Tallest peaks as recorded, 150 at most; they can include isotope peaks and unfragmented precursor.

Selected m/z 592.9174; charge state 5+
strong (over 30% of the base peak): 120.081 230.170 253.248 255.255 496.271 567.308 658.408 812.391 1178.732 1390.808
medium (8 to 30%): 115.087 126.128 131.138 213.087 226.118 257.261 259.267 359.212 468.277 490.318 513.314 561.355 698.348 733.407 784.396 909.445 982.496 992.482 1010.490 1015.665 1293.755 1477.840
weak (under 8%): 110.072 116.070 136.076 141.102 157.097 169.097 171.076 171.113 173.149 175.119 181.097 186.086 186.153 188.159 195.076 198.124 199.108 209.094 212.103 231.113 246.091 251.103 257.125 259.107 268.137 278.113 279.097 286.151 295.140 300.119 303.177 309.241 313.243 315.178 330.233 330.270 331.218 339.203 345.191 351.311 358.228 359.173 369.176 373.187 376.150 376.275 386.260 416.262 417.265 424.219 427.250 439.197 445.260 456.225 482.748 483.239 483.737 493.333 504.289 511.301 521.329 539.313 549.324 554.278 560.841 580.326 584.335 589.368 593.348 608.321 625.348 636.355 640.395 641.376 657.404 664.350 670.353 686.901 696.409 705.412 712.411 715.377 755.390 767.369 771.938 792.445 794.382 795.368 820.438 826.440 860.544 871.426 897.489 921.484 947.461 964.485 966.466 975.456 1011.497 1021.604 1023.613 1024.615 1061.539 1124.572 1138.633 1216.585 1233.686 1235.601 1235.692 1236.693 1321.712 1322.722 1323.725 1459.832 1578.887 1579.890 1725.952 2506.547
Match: [+229.1629]-EHAMNPTPQFTSPDYK[+229.1629]PANK[+229.1629]
Posterior probability: 0.99
PTMs: a TMT 6/10/11-plex tag on the N-terminus, a TMT 6/10/11-plex tag on K16 and a TMT 6/10/11-plex tag on K20
Molecular formula: C124[13C]12H209N30[15N]3O38S
Calculated monoisotopic mass: 2959.5471 Da
Mass error: +1.2 ppm
Share of listed intensity explained: 72%
Backbone bonds with an ion: 19 of 19
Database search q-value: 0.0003
Source protein: NADPH-dependent aldehyde reductase 1 (KIW84_030484, A0A9D4XPH4)
Location: 20-39
Neutral mass: 2959.551 Da
Explained peaks:
110.072,immonium H
120.081,immonium F
126.128,tag reporter
131.138,tag reporter
136.076,immonium Y
141.102,internal PA-CO
169.097,internal PA
171.113,internal PT-CO
181.097,internal PT-H2O
186.086,internal AN
198.124,internal PQ-CO
199.108,internal PT
212.103,internal NP
213.087,internal PD
226.118,internal PQ
230.170,whole tag
246.091,internal MN
251.103,internal DY-CO
279.097,internal DY
300.119,internal SPD
331.218,a1+
359.212,b1+
373.187,internal PQF
376.150,internal PDY
376.275,y1+
424.219,internal PTPQ
468.277,a2+
490.318,y2+
493.333,internal YK[+229.1629]-CO
496.271,b2+
521.329,internal YK[+229.1629]
539.313,a3+
554.278,b8++
561.355,y3+
567.308,b3+
636.355,internal DYK[+229.1629]
640.395,y4-H2O+
641.376,y4-NH3+
658.408,y4+
670.353,a4+
686.901,y8-H2O++
698.348,b4+
733.407,internal PDYK[+229.1629]
784.396,a5+
794.382,b5-H2O+
795.368,b5-NH3+
812.391,b5+
909.445,b6+
982.496,a7+
992.482,b7-H2O+
1010.490,b7+
1011.497,b7+ isotope
1015.665,y5+
1178.732,y6+
1235.601,b9+
1293.755,y7+
1390.808,y8+
1459.832,y9-H2O+
1477.840,y9+
1578.887,y10+
1579.890,y10+ isotope
1725.952,y11+

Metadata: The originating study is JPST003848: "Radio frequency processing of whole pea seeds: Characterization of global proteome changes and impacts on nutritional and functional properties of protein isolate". Sample from Lathyrus oleraceus subsp. oleraceus. Recorded for this sample: material: seed protein isolate. Digested with trypsin. Data were collected on Q Exactive.